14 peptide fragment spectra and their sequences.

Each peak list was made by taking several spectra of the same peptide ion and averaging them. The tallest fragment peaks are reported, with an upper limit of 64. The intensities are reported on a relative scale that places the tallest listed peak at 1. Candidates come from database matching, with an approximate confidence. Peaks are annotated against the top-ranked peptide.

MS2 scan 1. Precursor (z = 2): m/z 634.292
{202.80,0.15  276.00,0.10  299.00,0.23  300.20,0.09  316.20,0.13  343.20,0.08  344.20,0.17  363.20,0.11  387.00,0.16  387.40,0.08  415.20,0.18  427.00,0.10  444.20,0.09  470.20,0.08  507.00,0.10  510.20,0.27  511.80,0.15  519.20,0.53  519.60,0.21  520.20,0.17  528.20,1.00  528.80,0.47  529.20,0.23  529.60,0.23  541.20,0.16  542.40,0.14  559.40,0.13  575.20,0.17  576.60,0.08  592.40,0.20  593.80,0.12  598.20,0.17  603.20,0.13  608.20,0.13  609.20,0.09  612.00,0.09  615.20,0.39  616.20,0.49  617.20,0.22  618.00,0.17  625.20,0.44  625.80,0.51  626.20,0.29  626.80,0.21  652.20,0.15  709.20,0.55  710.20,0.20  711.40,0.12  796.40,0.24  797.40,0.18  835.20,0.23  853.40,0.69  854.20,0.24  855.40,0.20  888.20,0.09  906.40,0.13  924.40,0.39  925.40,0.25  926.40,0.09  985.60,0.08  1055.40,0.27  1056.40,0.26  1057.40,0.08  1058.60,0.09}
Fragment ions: y2 (276.00), a3 (316.20), b3 (344.20), y3 (363.20), b4 (415.20), a5 (444.20), y10^2 (528.20), b6-18 (541.20), b6 (559.40), b7-18 (598.20), b7 (616.20), b7+i (617.20), parent-18^2 (625.20), y5 (652.20), y6 (709.20), y6+i (710.20), y7 (796.40), y8 (853.40), y9-18 (906.40), y9 (924.40), y9+i (925.40), y10 (1055.40)
Hits:
- LVMAGSGC[+57.0215]ESTR | firm

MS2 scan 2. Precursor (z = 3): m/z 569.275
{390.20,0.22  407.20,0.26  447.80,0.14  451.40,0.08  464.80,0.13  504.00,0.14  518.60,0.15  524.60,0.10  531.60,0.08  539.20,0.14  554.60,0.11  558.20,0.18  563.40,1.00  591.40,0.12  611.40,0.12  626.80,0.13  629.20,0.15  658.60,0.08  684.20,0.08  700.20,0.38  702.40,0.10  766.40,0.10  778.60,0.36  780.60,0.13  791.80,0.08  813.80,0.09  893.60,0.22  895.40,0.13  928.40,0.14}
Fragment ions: b8^2 (407.20), y3 (451.40), b9^2 (464.80), y8^2 (504.00), y9^2 (539.20), b5 (558.20), parent-18^3 (563.40), b6 (629.20), b7 (700.20), b14^2 (766.40), y6 (778.60), b9 (928.40)
Hits:
- MSEPIAALDPTEFER | good

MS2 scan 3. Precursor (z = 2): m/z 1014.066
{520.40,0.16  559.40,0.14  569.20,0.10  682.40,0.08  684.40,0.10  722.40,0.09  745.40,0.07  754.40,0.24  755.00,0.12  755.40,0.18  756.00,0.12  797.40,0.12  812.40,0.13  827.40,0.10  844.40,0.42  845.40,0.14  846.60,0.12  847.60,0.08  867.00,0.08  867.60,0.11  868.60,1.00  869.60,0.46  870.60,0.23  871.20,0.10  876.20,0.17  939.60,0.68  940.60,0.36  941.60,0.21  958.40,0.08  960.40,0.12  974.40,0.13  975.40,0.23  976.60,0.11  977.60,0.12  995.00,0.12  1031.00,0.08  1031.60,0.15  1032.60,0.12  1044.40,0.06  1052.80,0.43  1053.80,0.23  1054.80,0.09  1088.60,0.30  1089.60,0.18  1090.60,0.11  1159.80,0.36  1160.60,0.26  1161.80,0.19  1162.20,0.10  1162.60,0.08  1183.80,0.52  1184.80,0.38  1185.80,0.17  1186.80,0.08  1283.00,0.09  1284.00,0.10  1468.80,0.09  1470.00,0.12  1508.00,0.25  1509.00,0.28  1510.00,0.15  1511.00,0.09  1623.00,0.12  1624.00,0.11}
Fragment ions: b4 (520.40), y5 (559.40), b6 (745.40), y14^2 or y7-17 (754.40), b7-17 (827.40), b7 (844.40), b7+i (845.40), y16-18^2 (867.00), y8 (868.60), y8+i (869.60), y16^2 (876.20), y9 (939.60), y9+i (940.60), b8-17 (958.40), b8 (975.40), b8+i (976.60), y10 (1052.80), y10+i (1053.80), b9 (1088.60), b9+i (1089.60), b10 (1159.80), y11 (1183.80), y11+i (1184.80), y12 (1283.00), b13 (1468.80), y14 (1508.00), y14+i (1509.00), y15 (1623.00), y15+i (1624.00)
Hits:
- IYQDPQVMLAPLVDIALK | firm

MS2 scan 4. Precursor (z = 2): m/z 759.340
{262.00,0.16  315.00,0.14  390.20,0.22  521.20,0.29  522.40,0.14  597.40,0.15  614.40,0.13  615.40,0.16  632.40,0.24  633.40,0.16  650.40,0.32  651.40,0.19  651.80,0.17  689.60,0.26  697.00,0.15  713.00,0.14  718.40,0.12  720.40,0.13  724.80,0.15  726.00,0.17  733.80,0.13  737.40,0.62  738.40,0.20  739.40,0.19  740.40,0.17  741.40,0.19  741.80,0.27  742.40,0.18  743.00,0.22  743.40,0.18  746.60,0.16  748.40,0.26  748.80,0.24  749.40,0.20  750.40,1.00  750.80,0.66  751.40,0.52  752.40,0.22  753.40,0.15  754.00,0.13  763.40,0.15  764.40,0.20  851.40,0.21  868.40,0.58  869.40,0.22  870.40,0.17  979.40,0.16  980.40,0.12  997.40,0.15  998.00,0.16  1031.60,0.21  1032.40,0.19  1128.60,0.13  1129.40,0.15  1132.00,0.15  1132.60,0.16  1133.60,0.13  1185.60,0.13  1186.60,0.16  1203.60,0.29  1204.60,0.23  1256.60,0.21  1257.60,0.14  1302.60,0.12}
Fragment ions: y3 (390.20), y4 (521.20), b6-18 (632.40), y5 or b6 (650.40), y6-17 (720.40), y6 (737.40), y6+i (738.40), parent-18^2 (750.40), b7-18 (763.40), b7-17 (764.40), b8-17 or y7-17 (851.40), y7 (868.40), y7+i (869.40), b9-18 (979.40), b9-18+i (980.40), b9 (997.40), y8 (1031.60), b10 (1128.60), y9 (1132.60), y9+i (1133.60), y10-18 (1185.60), y10-17 (1186.60), y10 (1203.60), y10+i (1204.60), b11 (1256.60), b11+i (1257.60), y11 (1302.60)
Hits:
- NTVATYMSEMQSR | firm

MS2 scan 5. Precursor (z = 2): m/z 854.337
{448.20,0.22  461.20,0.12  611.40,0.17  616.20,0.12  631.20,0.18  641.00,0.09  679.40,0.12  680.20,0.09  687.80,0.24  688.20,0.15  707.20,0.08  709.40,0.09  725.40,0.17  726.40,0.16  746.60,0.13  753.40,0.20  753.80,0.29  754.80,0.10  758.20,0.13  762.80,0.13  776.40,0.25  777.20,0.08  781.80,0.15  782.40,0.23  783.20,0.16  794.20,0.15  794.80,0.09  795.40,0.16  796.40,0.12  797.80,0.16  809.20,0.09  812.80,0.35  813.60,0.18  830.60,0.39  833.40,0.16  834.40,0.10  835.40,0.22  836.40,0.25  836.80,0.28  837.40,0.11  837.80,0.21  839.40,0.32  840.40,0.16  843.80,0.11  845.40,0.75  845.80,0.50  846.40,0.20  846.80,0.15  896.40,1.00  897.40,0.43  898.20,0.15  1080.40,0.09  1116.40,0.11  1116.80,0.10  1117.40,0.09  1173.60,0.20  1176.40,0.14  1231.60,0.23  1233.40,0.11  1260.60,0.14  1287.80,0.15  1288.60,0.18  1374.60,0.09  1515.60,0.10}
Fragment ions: y4 (448.20), y5 (611.40), b8-18 (631.20), y16^2 (687.80), y7 (725.40), y17^2 (753.40), y8 (782.40), y9 (839.40), y9+i (840.40), parent-18^2 (845.40), y10 (896.40), y10+i (897.40), y12 (1116.40), y13 (1173.60), b15 (1260.60), y16 (1374.60), b18-18 (1515.60)
Hits:
- DSMSGGGGYGGGGGYGSER | firm

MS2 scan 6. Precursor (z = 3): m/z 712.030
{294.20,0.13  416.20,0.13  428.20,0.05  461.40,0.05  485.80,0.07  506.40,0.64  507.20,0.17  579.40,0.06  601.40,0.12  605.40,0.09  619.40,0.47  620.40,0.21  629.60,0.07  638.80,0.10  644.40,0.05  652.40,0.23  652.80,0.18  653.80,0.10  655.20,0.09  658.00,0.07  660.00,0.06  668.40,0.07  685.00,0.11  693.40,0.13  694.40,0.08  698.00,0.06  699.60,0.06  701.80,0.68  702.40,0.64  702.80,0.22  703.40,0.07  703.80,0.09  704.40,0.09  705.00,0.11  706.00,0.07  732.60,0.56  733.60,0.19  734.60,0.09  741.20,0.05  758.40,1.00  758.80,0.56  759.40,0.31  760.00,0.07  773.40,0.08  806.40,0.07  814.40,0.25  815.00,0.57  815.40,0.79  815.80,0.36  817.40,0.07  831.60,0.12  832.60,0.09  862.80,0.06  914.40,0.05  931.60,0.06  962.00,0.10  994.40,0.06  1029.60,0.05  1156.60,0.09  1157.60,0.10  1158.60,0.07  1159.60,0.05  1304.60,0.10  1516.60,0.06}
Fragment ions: y2 (294.20), a4 (461.40), y4 (506.40), y4+i (507.20), y5-18 (601.40), y5 (619.40), y5+i (620.40), b12^2 (652.40), y12^2 (660.00), b13^2 (701.80), y6 (732.60), y6+i (733.60), b14^2 (758.40), b15^2 (815.40), y7 (831.60), b11 (1156.60)
Hits:
- IVFEDPDPDAGFVLLPDFK | good

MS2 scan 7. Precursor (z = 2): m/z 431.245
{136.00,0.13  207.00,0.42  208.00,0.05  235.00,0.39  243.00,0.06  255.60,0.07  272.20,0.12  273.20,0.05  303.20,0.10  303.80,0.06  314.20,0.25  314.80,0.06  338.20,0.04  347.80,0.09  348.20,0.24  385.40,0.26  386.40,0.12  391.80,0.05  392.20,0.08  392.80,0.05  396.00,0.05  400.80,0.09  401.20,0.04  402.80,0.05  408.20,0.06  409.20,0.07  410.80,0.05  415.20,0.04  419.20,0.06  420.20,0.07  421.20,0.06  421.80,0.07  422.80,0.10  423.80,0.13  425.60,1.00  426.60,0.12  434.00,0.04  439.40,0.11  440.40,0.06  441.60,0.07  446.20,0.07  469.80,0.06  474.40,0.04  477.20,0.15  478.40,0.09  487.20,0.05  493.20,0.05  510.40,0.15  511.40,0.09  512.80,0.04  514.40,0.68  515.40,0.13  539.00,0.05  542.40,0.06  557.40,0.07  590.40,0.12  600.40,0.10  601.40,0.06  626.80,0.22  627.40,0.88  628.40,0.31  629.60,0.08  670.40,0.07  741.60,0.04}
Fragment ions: immonium Y (136.00), a2 (207.00), b2 (235.00), y2 (272.20), y5^2 (314.20), b3 (348.20), y3 (385.40), b4 (477.20), y4 (514.40), y4+i (515.40), b5 (590.40), y5 (627.40), y5+i (628.40)
Hits:
- AYLEIPR | firm

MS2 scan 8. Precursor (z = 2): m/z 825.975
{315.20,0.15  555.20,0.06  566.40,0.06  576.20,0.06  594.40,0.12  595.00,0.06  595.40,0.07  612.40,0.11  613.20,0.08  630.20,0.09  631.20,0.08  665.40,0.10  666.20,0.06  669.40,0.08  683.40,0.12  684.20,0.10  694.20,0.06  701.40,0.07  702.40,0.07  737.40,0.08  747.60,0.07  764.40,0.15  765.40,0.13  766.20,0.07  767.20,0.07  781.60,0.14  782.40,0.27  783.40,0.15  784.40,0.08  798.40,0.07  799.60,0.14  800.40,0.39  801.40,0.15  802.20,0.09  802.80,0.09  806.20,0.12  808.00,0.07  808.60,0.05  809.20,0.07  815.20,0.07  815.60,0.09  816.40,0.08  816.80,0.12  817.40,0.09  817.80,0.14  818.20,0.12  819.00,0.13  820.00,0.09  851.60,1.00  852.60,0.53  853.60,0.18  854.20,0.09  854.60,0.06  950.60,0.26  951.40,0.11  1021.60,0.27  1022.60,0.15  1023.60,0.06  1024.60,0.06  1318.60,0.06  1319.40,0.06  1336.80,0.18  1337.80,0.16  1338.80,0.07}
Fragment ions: y3 (315.20), b7-18 (612.40), b7 (630.20), y7-18 (665.40), y7 or b8-18 (683.40), b8 (701.40), y8-17 (737.40), b9-18 (782.40), b9-18+i (783.40), b9 (800.40), b9+i (801.40), parent-18^2 (816.80), y9 (851.60), y9+i (852.60), y10 (950.60), y10+i (951.40), y11 (1021.60), y11+i (1022.60), b15 (1336.80), b15+i (1337.80)
Hits:
- GLSASTIAVPAPTAVPAK | good

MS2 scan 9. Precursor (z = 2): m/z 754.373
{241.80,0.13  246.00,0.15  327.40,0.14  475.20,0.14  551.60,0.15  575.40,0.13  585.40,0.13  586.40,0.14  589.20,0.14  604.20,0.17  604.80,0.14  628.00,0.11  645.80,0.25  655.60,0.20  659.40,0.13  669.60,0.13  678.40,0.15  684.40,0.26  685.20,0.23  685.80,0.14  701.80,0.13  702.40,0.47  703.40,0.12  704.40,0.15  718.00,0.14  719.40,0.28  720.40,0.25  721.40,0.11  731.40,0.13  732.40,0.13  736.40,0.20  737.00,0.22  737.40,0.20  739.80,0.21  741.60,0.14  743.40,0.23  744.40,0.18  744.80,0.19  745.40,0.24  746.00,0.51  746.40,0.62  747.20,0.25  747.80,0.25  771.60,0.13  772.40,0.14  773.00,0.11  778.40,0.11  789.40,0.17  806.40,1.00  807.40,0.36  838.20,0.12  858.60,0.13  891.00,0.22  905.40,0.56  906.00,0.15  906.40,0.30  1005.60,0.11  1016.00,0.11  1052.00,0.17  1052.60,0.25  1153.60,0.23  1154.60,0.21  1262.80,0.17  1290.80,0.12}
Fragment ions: a4 (327.40), y4 (475.20), a6 (575.40), b6-18 (585.40), y5-18 or b6-17 (586.40), y5 (604.20), y12^2 (669.60), b7-18 (684.40), b7 (702.40), b7+i (703.40), y6 (719.40), parent-18^2 (745.40), b8-18 (771.60), b8 or y7-17 (789.40), y7 (806.40), y7+i (807.40), y8 (905.40), y9 (1052.60), y10 (1153.60), b12 (1262.80)
Hits:
- GLAITFVSDENDAR | firm

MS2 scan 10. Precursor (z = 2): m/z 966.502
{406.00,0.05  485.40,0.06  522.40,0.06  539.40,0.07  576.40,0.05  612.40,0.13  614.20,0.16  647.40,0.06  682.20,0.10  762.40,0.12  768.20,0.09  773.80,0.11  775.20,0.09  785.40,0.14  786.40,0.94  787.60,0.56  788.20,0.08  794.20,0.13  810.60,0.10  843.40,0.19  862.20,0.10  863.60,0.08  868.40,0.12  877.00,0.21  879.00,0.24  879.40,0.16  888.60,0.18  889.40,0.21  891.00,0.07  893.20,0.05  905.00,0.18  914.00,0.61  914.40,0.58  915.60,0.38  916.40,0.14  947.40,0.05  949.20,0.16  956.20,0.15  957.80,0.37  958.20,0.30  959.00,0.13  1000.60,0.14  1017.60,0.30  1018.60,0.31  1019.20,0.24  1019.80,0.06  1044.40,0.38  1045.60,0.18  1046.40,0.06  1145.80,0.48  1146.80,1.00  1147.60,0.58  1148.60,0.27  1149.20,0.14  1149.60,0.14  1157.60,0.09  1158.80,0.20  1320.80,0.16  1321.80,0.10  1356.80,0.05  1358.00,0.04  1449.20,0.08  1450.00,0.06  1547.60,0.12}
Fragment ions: y6 (576.40), b6 (612.40), y8 (786.40), y8+i (787.60), b8 (888.60), y9 (915.60), y9+i (916.40), parent-18^2 (957.80), b9-17 (1000.60), b9 (1017.60), y10 (1044.40), y10+i (1045.60), b10 (1146.80), y11 (1157.60), y12 (1320.80), y12+i (1321.80), b12 (1356.80), b12+i (1358.00)
Hits:
- AEALVQYLEEPLTQVAAS | good

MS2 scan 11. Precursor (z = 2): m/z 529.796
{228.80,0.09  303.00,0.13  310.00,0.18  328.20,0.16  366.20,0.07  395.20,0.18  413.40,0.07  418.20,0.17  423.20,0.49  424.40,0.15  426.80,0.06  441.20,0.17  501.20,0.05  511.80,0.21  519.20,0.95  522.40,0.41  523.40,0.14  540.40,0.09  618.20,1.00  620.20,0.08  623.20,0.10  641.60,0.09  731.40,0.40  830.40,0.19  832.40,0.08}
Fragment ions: b2 (228.80), y2 (303.00), b3-18 or y5^2 (310.00), b3 (328.20), y6^2 (366.20), a4 (413.40), y3 (418.20), b4-18 (423.20), b4-18+i (424.40), b4 (441.20), y4-18 (501.20), y4 (519.20), b5-18 (522.40), b5-18+i (523.40), b5 (540.40), y5 (618.20), b6-18 (623.20), y6 (731.40), y7 (830.40)
Hits:
- EVVIVTDQR | firm

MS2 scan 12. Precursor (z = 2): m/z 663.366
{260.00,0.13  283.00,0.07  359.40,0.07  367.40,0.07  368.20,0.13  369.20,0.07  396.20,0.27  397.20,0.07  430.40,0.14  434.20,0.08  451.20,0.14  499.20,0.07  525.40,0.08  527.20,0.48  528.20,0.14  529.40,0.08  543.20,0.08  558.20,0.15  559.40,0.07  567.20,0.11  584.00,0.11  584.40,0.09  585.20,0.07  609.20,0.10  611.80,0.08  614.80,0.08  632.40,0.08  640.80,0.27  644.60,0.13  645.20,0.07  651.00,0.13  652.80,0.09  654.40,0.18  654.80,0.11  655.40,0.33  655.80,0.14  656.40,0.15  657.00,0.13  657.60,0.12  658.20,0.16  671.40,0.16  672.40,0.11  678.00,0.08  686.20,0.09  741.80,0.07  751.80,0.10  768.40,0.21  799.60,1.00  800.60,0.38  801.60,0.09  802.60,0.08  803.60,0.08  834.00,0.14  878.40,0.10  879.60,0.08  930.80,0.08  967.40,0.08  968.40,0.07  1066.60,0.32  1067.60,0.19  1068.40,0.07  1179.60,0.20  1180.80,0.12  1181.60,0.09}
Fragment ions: y2 (260.00), b3 (283.00), y3 (359.40), a4 (368.20), b4 (396.20), b4+i (397.20), y4 (430.40), a5 (499.20), b5 (527.20), b5+i (528.20), y5 (558.20), b6-17 (567.20), b6 (584.40), b7 (655.40), y6 (671.40), b8 (768.40), y8 (799.60), y8+i (800.60), b9-18 (878.40), y9 (930.80), b10 (967.40), b11 (1066.60), b11+i (1067.60), b12 (1179.60)
Hits:
- Q[-17.0265]GNLMGALQAVLK | firm

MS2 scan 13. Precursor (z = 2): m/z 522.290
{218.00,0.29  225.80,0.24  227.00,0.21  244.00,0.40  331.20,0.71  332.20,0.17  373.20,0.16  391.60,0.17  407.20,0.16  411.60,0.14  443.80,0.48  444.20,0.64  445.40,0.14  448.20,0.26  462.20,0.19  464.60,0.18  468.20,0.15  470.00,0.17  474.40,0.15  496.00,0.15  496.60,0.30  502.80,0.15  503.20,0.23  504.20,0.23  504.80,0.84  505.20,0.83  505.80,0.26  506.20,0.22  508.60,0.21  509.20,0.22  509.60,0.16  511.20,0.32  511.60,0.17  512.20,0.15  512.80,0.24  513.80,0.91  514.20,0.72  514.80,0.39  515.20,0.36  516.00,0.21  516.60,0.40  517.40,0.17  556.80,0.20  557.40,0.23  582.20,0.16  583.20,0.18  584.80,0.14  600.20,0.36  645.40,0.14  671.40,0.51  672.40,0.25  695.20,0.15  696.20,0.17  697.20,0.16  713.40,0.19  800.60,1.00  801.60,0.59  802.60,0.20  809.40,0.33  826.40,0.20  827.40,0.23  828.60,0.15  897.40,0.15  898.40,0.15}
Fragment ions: y2 (218.00), b2 (244.00), y3 (331.20), b3 (373.20), y4 (444.20), y4+i (445.40), parent-17^2 (514.20), y5 (557.40), b5-18 (582.20), b5-17 (583.20), b5 (600.20), y6 (671.40), y6+i (672.40), b6-18 (695.20), b6 (713.40), y7 (800.60), y7+i (801.60), b7 (826.40), b8 (897.40)
Hits:
- DQENIIIAK | firm

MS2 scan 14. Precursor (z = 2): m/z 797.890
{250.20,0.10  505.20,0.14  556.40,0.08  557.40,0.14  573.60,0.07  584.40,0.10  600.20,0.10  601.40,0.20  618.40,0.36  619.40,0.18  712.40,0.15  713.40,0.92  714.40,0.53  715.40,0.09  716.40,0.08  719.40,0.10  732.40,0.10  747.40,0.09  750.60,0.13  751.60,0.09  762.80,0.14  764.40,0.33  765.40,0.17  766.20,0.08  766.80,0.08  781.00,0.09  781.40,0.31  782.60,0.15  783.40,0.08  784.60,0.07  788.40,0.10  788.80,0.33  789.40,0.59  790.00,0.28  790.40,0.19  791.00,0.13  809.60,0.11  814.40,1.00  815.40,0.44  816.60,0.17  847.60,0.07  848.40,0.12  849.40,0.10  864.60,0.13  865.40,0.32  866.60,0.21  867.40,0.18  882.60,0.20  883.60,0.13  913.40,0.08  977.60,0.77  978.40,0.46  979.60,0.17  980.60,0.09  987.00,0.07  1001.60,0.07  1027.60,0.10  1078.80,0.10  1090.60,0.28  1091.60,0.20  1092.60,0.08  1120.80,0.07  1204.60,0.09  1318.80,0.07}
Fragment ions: a2 (250.20), b4 (505.20), b5-17 (601.40), b5 (618.40), b5+i (619.40), y5 (713.40), y5+i (714.40), b6-17 (764.40), b6-17+i (765.40), b6 (781.40), b6+i (782.60), parent-18^2 (788.80), y6 (814.40), y6+i (815.40), b7 (882.60), b7+i (883.60), y7 (977.60), y7+i (978.40), y8 (1090.60), y8+i (1091.60)
Hits:
- NYNLLYTPFFM[+15.9949]R | good

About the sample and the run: Sample: Danio rerio. Peptides were fragmented with CID. The fragment scans are low resolution (about ±0.5 m/z).